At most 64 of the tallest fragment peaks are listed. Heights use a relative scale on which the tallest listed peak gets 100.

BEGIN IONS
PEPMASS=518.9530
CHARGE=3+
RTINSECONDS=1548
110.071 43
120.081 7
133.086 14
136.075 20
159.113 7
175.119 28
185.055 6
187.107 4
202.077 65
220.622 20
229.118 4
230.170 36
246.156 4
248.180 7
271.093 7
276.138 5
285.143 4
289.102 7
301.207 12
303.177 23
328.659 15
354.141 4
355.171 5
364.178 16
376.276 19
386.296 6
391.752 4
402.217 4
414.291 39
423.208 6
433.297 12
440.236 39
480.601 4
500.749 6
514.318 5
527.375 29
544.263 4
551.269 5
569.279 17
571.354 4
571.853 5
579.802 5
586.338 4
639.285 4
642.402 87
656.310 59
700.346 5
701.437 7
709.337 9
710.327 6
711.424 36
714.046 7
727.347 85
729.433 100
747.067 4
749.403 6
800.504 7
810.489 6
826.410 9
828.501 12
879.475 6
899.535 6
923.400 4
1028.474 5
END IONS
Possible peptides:
* (tmt)-AILDSVASEHGAR (prob. 0.99)
Molecular formula: C63[13C]4H112N19[15N]O22 | Calculated monoisotopic mass: 1553.8365 Da | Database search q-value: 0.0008 | Precursor neutral mass: 1553.837 Da
Peak labels:
m/z 110.071: H immonium
m/z 159.113: int SV-28
m/z 175.119: y1
m/z 187.107: int SV
m/z 220.622: y4^2+
m/z 229.118: int LD
m/z 230.170: intact tag
m/z 246.156: y2
m/z 276.138: y5-18^2+
m/z 285.143: y5^2+
m/z 301.207: b1
m/z 303.177: y3
m/z 328.659: y6^2+
m/z 354.141: int SEH
m/z 355.171: y7-18^2+
m/z 364.178: y7^2+
m/z 386.296: a2
m/z 414.291: b2
m/z 423.208: y4-17
m/z 440.236: y4
m/z 527.375: b3
m/z 551.269: y5-18
m/z 569.279: y5
m/z 639.285: y6-17
m/z 642.402: b4
m/z 656.310: y6
m/z 701.437: a5
m/z 709.337: y7-18
m/z 710.327: y7-17
m/z 711.424: b5-18
m/z 727.347: y7
m/z 729.433: b5
m/z 800.504: a6
m/z 810.489: b6-18
m/z 826.410: y8
m/z 828.501: b6
m/z 899.535: b7
m/z 1028.474: y10

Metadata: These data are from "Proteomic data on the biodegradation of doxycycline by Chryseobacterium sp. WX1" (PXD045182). The biological source of the sample is Chryseobacterium sp. P567. Protein cleavage by trypsin. Setup: Orbitrap Exploris 480, HCD.